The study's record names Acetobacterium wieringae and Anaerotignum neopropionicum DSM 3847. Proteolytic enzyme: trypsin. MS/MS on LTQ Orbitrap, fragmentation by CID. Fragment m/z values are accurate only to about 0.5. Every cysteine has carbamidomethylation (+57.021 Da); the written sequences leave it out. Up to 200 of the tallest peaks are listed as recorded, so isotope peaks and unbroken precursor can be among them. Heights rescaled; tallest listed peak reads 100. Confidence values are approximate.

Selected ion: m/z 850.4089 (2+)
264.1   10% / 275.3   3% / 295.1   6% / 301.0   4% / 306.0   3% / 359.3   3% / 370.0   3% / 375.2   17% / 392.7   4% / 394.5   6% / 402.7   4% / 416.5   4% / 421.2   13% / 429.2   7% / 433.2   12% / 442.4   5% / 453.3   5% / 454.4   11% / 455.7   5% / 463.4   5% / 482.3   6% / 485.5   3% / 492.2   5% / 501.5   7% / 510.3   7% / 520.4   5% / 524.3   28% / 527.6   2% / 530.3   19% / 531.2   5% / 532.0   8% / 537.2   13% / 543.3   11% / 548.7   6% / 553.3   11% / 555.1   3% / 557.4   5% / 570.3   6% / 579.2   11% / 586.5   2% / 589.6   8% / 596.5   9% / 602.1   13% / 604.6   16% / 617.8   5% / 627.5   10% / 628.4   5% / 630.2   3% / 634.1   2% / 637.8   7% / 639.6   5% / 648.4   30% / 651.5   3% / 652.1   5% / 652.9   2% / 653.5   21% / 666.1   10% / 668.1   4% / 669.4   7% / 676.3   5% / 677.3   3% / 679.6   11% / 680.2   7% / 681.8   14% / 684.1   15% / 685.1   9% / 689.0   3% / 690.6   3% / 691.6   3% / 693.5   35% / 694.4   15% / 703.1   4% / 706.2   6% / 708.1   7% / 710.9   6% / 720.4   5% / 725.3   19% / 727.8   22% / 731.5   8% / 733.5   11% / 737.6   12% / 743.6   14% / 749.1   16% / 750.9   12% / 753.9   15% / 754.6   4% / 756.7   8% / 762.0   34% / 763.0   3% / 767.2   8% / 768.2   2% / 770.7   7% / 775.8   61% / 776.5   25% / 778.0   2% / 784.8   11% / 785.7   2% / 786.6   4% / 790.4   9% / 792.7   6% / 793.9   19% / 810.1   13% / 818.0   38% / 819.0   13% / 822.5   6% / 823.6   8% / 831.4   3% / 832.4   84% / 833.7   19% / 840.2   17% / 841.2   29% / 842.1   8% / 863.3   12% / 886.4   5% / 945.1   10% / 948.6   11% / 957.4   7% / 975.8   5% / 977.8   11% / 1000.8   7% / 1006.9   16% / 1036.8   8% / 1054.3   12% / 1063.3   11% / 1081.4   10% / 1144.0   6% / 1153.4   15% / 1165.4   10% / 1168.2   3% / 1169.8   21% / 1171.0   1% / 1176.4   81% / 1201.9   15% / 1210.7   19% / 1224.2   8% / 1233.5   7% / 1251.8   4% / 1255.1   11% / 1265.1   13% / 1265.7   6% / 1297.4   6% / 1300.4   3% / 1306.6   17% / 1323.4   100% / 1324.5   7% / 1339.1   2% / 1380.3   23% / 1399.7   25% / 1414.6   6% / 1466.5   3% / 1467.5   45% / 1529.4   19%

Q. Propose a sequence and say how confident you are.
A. VADYFHGTGDIFGSTL (prob. 99%)

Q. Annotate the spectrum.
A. b12 1323.4, b11 1176.4, b14 1467.5, parent-H2O²⁺ 841.2, y5 524.3, b13 1380.3, y14 1529.4, a4 421.2, b10 1063.3, b7 790.4, b12 iso1 1324.5, y12-H2O 1233.5, y13 1414.6

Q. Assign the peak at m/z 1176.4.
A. Identity of m/z 1176.4: b11 - the first 11 residues (VADYFHGTGDI), charge 1+.